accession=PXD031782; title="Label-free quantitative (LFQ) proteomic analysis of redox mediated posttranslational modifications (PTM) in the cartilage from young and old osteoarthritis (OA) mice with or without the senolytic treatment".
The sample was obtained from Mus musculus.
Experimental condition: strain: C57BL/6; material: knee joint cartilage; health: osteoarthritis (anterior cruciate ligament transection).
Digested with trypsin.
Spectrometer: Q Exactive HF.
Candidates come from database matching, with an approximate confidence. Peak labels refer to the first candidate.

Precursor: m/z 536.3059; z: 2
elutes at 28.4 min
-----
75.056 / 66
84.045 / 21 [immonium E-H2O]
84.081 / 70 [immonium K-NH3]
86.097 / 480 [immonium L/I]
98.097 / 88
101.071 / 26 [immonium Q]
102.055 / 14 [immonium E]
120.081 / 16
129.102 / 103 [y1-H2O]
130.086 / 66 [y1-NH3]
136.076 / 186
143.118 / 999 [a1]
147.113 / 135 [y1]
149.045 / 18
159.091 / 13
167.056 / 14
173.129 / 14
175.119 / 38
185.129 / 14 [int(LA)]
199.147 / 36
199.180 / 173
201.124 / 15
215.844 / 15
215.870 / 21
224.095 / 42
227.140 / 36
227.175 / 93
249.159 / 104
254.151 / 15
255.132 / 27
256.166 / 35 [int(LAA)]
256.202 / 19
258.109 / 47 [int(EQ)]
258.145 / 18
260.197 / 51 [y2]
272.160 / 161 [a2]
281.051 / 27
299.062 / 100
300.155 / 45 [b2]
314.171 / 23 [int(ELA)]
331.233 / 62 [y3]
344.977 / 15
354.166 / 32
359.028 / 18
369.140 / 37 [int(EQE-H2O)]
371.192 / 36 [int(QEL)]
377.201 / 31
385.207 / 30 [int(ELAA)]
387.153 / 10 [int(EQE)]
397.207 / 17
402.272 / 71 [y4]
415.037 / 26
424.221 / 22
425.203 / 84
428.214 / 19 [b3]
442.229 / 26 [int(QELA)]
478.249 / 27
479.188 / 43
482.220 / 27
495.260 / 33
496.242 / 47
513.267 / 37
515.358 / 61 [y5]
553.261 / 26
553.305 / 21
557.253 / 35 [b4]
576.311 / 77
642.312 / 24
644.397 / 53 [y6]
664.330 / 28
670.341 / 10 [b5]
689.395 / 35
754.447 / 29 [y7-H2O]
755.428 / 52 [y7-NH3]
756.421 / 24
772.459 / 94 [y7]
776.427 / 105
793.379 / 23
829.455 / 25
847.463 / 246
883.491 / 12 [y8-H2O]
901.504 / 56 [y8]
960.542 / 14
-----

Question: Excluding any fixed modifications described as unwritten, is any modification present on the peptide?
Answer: Yes. Modification entry: carbamidomethylation on the N-terminus.

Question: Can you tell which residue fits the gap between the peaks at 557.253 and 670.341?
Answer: The gap amounts to 113.088; the matching residue is leucine or isoleucine (L/I) at residue mass 113.084.

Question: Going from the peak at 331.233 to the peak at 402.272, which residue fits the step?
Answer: The gap comes to 71.039. The residue that fits is alanine (A), residue mass 71.037.

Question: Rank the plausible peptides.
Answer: (cam)-IEQELAAIK (85%)